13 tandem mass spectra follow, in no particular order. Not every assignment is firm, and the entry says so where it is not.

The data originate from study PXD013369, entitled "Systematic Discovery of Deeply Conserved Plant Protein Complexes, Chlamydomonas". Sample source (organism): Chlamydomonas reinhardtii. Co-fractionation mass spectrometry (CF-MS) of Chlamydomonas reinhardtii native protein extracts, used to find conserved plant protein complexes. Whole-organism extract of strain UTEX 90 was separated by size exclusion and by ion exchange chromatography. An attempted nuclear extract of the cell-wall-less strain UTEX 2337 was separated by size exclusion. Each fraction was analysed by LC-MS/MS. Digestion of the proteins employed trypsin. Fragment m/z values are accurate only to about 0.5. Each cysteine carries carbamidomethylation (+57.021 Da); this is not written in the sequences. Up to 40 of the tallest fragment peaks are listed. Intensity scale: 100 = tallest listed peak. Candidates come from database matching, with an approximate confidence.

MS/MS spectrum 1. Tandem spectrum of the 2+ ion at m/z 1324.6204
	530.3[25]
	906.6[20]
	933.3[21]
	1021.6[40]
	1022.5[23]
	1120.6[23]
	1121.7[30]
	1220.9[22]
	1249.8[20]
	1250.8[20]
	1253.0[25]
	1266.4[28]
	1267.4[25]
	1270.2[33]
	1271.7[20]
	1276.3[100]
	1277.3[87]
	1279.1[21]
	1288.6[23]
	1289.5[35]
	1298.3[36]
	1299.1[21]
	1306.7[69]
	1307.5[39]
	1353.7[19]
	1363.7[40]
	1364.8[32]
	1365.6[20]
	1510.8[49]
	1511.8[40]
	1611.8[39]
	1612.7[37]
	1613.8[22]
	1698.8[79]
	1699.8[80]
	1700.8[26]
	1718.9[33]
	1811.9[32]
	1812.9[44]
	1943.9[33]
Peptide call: GAQNTYAMLSTFNEVDM[+15.9949]SAAIELR (90%)
Neutral mass: 2647.226 Da
Peak labels:
y4: 530.3
y8 or y16++: 906.6
b9-NH3: 933.3
y9: 1021.6
y9 M+1: 1022.5
y10 or b11-H2O: 1120.6
y11: 1249.8
y12: 1363.7
y12 M+1: 1364.8
y13: 1510.8
y13 M+1: 1511.8
y14: 1611.8
y14 M+1: 1612.7
y15: 1698.8
y15 M+1: 1699.8
y16: 1811.9
y16 M+1: 1812.9

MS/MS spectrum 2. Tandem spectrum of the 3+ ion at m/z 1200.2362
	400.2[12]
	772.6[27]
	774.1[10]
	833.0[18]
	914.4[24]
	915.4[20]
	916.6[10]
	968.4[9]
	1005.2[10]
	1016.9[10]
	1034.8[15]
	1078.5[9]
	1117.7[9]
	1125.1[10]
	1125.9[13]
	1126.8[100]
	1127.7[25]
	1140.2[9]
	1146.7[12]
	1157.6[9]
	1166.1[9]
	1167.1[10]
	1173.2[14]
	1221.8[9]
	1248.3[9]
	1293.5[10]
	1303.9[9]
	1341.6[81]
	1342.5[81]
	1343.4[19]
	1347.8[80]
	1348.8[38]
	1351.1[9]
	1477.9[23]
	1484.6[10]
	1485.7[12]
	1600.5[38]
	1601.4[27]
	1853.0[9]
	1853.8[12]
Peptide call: LLHLGVEHGYLDPSPHNEAGAAYWACGPADPQR (60%)
Neutral mass: 3597.687 Da
Peak labels:
y3: 400.2
b18++: 1005.2
y19++: 1034.8
y21-H2O++: 1117.7
y31+++: 1125.1
y21++: 1126.8
b22++: 1140.2
y10: 1157.6
b23++: 1221.8
b12: 1347.8
b12 M+1: 1348.8
y25++: 1351.1
b30++: 1600.5

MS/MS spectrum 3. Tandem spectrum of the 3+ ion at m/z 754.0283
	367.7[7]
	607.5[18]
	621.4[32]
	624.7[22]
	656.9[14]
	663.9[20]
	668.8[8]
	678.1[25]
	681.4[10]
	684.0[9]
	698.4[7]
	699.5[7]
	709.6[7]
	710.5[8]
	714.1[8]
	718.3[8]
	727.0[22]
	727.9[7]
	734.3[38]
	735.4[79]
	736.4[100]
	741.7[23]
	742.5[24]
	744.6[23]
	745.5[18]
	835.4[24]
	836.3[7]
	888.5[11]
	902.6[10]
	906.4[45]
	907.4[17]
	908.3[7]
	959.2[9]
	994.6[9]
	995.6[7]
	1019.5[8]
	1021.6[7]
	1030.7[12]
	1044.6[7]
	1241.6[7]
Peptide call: ISGGFM[+15.9949]EFDKLIATPDM[+15.9949]MPK (45%); ISGGFM[+15.9949]EFDKLIATPDMM[+15.9949]PK (40%)
Localization is not certain.
Neutral mass: 2259.063 Da
Peak labels, assuming the first:
y6++: 367.7
b11++: 621.4
b12++: 678.1
y6: 734.3
y7: 835.4
y7 M+1: 836.3
y8-H2O: 888.5
y8: 906.4
y8 M+1: 907.4
y9: 1019.5
y18-H2O++: 1021.6
y18++: 1030.7
b11: 1241.6

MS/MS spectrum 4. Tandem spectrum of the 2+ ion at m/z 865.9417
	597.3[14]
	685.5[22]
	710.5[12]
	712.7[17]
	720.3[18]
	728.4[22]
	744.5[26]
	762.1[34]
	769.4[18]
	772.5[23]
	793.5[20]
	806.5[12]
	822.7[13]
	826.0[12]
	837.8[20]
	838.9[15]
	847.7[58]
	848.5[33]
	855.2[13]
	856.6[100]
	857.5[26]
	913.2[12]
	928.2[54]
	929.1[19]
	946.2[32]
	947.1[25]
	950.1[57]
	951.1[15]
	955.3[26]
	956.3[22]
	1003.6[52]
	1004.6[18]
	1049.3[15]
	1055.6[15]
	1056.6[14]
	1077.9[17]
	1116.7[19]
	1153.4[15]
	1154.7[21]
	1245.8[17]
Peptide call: EGWIELFPETSAPVR (90%)
Neutral mass: 1729.869 Da
Peak labels:
b5-H2O: 597.3
b6-H2O: 710.5
b6: 728.4
y8: 856.6
y8 M+1: 857.5
y9: 1003.6
y9 M+1: 1004.6
y10: 1116.7
y11: 1245.8

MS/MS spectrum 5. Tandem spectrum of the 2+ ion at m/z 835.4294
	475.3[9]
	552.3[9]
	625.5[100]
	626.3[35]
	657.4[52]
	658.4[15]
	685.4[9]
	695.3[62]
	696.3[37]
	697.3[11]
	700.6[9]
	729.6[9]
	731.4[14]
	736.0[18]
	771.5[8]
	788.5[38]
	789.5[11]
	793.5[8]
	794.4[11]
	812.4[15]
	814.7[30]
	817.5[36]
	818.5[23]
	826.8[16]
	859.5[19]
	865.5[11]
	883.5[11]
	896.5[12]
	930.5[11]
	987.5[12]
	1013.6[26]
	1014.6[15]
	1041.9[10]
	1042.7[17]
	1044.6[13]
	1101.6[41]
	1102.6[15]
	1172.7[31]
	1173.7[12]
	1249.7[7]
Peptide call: GKQQQDQSLPGLENK (60%)
Neutral mass: 1668.844 Da
Peak labels:
b5-H2O: 552.3
y6: 657.4
y6 M+1: 658.4
b6: 685.4
prec-H2O++: 826.8
b8-NH3: 883.5
b9: 1013.6
b9 M+1: 1014.6

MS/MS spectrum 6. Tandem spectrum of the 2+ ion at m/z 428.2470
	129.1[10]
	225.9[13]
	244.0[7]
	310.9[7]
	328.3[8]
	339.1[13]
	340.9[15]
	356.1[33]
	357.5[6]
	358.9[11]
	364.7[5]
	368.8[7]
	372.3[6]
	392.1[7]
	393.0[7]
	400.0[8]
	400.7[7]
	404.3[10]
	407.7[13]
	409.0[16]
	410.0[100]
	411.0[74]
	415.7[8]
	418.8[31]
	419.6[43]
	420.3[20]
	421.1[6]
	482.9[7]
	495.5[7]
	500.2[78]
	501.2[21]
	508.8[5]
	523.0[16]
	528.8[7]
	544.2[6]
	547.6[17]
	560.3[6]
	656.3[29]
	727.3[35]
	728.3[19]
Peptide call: KAGVPPMR (95%)
Neutral mass: 854.479 Da
Peak labels:
b4-NH3: 339.1
b4: 356.1
prec-H2O++: 419.6
y4: 500.2
y4 M+1: 501.2
y6: 656.3
y7: 727.3
y7 M+1: 728.3

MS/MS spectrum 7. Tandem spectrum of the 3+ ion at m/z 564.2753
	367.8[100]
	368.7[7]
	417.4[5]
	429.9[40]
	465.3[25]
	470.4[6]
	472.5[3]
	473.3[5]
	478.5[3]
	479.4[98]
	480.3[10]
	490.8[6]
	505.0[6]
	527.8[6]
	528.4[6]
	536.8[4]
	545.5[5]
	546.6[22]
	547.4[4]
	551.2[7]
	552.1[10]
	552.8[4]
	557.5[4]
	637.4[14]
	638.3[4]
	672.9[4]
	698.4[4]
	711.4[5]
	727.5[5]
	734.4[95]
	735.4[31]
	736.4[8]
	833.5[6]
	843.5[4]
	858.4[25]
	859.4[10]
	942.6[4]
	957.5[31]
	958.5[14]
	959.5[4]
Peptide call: THLDLMM[+15.9949]VPPMSFR (80%); THLDLM[+15.9949]MVPPMSFR (5%)
Localization is not certain.
Neutral mass: 1689.804 Da
Peak labels, assuming the first:
y6++: 367.8
y7++: 417.4
b7++: 429.9
b8++: 479.4
y8++: 490.8
b9++: 527.8
y5: 637.4
y5 M+1: 638.3
b6: 711.4
y6: 734.4
y6 M+1: 735.4
y7: 833.5
b7: 858.4
b7 M+1: 859.4
b8: 957.5
b8 M+1: 958.5

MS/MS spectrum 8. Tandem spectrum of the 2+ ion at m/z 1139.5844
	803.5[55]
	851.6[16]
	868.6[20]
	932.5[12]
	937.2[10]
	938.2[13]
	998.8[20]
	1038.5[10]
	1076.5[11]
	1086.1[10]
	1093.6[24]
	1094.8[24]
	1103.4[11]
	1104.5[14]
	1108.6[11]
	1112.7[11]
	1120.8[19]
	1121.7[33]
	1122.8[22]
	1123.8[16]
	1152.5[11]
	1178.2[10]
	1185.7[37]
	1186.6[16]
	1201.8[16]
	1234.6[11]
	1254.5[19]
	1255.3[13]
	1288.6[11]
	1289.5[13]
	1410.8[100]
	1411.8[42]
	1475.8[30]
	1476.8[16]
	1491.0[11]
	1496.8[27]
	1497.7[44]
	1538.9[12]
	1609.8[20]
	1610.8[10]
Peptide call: GVLNWVAQPQPGVEPPSFEAR (90%)
Neutral mass: 2277.154 Da
Peak labels:
y7: 803.5
b8-NH3: 851.6
b8: 868.6
y8: 932.5
b10-NH3: 1076.5
b10: 1093.6
y11: 1185.7
y11 M+1: 1186.6
y13: 1410.8
y13 M+1: 1411.8
b14: 1475.8
b14 M+1: 1476.8
y14: 1538.9
y15: 1609.8
y15 M+1: 1610.8

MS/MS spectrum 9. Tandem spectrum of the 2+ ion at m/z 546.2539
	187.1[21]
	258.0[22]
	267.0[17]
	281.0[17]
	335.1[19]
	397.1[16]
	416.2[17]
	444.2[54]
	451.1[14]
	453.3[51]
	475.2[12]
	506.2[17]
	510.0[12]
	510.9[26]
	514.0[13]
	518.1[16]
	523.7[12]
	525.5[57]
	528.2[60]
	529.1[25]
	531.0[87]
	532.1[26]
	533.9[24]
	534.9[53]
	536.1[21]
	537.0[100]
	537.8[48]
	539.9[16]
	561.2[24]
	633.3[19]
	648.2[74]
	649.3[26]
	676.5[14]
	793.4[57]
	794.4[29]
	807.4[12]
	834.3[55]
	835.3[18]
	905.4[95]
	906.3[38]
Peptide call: SVAWSPDDSK (90%)
Neutral mass: 1090.493 Da
Peak labels:
b2: 187.1
b3: 258.0
y5++: 281.0
a4: 416.2
b4: 444.2
y8++: 453.3
prec-H2O++: 537.0
y5: 561.2
y6: 648.2
y6 M+1: 649.3
y7: 834.3
y7 M+1: 835.3
y8: 905.4
y8 M+1: 906.3

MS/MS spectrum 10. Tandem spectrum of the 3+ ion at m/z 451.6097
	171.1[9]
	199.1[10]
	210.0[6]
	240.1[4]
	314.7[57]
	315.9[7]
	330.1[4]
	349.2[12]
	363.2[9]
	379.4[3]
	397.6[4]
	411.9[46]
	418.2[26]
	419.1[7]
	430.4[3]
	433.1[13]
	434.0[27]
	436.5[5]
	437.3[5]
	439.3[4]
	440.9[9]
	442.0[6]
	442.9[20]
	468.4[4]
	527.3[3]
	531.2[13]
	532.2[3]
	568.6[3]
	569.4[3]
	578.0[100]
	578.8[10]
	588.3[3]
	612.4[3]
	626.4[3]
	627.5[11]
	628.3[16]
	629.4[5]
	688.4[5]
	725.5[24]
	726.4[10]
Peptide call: VVLKGDLPIGVDK (99%)
Neutral mass: 1351.807 Da
Peak labels:
a2: 171.1
b2: 199.1
y6++: 314.7
b7++: 363.2
b8++: 411.9
y4: 418.2
y4 M+1: 419.1
b9++: 468.4
y5: 531.2
y5 M+1: 532.2
y11++: 578.0
b6: 612.4
y12++: 627.5
y6: 628.3
y6 M+1: 629.4
b7: 725.5
b7 M+1: 726.4

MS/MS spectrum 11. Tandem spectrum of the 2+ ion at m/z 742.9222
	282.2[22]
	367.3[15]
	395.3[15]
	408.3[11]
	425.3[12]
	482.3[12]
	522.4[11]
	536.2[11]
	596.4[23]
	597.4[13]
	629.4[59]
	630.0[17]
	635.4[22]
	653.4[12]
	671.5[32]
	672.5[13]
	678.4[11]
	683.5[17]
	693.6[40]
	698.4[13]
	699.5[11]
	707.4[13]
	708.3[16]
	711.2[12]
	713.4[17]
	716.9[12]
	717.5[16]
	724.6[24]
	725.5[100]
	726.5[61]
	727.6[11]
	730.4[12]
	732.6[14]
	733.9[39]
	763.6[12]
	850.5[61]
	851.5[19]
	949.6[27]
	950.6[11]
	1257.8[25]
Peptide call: VKGGGHVSQIYALR (99%)
Neutral mass: 1483.830 Da
Peak labels:
b10++: 482.3
y4: 522.4
b6: 536.2
y12++: 629.4
y5 or b7: 635.4
y13++: 693.6
prec-H2O++: 733.9
y6: 763.6
y7: 850.5
y7 M+1: 851.5
y8: 949.6
y8 M+1: 950.6
y12: 1257.8

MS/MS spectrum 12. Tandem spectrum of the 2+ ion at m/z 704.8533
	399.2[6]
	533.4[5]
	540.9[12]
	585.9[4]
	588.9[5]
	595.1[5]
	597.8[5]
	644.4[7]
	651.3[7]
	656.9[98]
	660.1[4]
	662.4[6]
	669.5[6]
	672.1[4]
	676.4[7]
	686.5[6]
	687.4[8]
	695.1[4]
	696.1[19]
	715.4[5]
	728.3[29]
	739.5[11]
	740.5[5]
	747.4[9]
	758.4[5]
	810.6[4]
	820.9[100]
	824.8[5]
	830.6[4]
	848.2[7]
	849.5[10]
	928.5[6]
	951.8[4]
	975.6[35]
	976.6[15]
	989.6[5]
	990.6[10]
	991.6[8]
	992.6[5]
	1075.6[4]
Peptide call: GYLGGTLAACGGVGR (90%)
Neutral mass: 1407.692 Da
Peak labels:
y13++: 595.1
b7-H2O: 644.4
b7: 662.4
prec-H2O++: 696.1
b8-H2O: 715.4
y8: 747.4
y12: 1075.6

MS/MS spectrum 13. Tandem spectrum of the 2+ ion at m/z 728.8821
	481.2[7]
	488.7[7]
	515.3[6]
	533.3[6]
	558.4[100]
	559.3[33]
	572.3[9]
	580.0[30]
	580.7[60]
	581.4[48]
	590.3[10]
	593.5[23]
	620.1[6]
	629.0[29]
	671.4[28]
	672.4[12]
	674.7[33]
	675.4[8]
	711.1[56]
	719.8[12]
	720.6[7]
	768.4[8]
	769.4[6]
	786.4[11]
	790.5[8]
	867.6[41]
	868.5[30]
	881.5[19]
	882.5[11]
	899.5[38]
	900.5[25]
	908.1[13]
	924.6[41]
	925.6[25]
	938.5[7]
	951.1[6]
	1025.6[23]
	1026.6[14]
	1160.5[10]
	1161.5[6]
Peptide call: SLACTGPVLPSGAAR (99%)
Neutral mass: 1455.750 Da
Peak labels:
b5-H2O: 515.3
b5: 533.3
y6: 558.4
y6 M+1: 559.3
b6-H2O: 572.3
b6: 590.3
y12++: 593.5
y13-H2O++: 620.1
y13++: 629.0
y7: 671.4
y7 M+1: 672.4
prec-H2O++: 719.8
b8-H2O: 768.4
b8: 786.4
y9: 867.6
b9-H2O: 881.5
b9-H2O M+1: 882.5
b9: 899.5
b9 M+1: 900.5
y10: 924.6
y10 M+1: 925.6
y11: 1025.6
y11 M+1: 1026.6